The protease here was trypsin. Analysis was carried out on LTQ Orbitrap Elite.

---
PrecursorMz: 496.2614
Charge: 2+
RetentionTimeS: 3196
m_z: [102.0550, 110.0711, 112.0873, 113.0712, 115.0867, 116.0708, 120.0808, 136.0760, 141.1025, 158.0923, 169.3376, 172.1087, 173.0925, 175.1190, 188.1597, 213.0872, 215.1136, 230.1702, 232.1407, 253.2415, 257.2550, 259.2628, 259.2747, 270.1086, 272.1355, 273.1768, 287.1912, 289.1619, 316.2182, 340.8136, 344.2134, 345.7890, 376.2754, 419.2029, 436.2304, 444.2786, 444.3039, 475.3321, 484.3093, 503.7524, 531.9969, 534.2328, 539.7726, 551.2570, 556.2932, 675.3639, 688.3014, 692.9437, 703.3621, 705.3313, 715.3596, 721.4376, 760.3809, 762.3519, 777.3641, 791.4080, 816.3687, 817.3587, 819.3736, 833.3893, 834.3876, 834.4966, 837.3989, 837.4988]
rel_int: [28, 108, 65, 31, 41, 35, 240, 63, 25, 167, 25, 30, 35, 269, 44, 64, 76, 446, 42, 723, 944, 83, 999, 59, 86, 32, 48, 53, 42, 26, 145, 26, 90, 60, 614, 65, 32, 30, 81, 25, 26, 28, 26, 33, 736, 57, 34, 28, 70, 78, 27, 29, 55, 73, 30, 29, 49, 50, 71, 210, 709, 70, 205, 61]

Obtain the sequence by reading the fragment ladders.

From precursor m/z 496.2614 and charge 2+, the neutral mass comes to 990.508 Da.

y ladder (C-terminus first), start = water + proton (19.018):
y1 175.1190: +156.1012 = R
y2 232.1407: +57.0217 = G
y3 289.1619: +57.0212 = G
y4 436.2304: +147.0685 = F
y5 551.2570: +115.0266 = D
y7 705.3313: +154.0743 = possibly G + P
Delta mass, final y ion to intact peptide (MH+): 286.18 = G with the terminal +229.16

Beginning at a proton (1.007), read the b ions from the N-terminus:
b1 287.1912: +286.1839 = G with the terminal +229.16
b2 344.2134: +57.0222 = G
b4 556.2932: +212.0798 = possibly D + P
b5 703.3621: +147.0689 = F
b6 760.3809: +57.0188 = G
Last b ion to whole peptide (MH+, less water): 213.12 = possibly G + R, or N + V

b 344.2134 plus y 551.2570 differs from the neutral mass plus two protons by 97.05 = P

The sequence assigned to this spectrum is (tmt)-GGPDFGGR, and its computed mass is 990.509 Da.

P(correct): 99%
What each peak is: imm. R-17 = 112.0873, imm. F = 120.0808, y1-17 = 158.0923, y1 = 175.1190, y2-17 = 215.1136, cleaved tag = 230.1702, y2 = 232.1407, internal GPD = 270.1086, y3-17 = 272.1355, b1 = 287.1912, y3 = 289.1619, a2 = 316.2182, b2 = 344.2134, y4-17 = 419.2029, y4 = 436.2304, y5-17 = 534.2328, y5 = 551.2570, b4 = 556.2932, a5 = 675.3639, y7-17 = 688.3014, b5 = 703.3621, y7 = 705.3313, b6 = 760.3809